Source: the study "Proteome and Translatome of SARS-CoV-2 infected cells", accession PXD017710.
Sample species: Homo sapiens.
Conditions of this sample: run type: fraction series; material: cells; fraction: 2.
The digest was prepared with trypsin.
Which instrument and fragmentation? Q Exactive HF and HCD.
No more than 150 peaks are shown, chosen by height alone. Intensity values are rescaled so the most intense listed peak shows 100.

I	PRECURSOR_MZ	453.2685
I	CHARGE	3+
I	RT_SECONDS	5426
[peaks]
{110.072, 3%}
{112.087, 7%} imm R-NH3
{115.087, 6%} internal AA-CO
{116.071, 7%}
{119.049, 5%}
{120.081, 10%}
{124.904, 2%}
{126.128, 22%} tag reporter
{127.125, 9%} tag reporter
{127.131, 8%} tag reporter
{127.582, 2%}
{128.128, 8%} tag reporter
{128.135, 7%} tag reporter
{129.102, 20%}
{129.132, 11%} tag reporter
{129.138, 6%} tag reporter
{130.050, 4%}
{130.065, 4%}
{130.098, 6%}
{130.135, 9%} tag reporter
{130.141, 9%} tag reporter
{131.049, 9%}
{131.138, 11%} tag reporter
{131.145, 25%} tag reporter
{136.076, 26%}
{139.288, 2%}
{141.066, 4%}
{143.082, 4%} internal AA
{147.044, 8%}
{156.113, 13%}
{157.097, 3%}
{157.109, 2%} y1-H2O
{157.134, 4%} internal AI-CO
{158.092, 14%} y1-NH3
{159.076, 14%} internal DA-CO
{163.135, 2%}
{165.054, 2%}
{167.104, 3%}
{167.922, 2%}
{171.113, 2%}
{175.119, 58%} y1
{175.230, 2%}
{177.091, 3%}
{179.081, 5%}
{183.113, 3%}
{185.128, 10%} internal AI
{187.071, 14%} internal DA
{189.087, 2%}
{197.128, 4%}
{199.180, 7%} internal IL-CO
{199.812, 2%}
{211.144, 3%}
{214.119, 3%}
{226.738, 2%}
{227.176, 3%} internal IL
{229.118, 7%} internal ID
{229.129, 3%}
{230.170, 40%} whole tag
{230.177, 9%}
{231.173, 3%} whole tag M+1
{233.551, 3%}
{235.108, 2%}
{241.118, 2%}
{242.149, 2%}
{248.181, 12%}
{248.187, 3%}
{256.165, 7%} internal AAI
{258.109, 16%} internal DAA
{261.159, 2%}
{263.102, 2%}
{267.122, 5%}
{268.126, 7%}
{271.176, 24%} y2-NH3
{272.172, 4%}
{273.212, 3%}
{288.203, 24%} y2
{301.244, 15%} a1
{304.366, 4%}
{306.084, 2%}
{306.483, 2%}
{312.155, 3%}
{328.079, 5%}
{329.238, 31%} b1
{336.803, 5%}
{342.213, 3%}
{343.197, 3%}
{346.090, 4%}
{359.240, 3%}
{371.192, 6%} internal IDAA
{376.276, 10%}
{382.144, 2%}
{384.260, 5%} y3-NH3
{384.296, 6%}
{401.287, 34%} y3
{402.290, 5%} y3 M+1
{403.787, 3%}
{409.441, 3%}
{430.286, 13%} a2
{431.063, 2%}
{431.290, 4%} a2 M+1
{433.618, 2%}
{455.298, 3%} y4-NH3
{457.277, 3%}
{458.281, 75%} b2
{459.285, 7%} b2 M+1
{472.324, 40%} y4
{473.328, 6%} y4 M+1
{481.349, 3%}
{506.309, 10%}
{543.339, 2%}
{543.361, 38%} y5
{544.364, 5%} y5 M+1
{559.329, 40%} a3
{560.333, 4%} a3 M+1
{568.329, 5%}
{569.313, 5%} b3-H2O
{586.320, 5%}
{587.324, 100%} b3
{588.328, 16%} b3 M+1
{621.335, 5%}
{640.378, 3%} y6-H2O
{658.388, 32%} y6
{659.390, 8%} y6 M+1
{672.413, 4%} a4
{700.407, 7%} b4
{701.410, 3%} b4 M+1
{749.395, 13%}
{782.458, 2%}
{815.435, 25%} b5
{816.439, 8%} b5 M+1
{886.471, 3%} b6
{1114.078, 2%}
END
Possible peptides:
1. [TMT6plex]-VEEIDAAILR (99%)
PTMs: a TMT 6/10/11-plex tag on the N-terminus
Molecular formula: C57[13C]4H105N14[15N]O19
Source protein: Dystonin (DST, Q03001)
Residues: 5820-5829
Species: Homo sapiens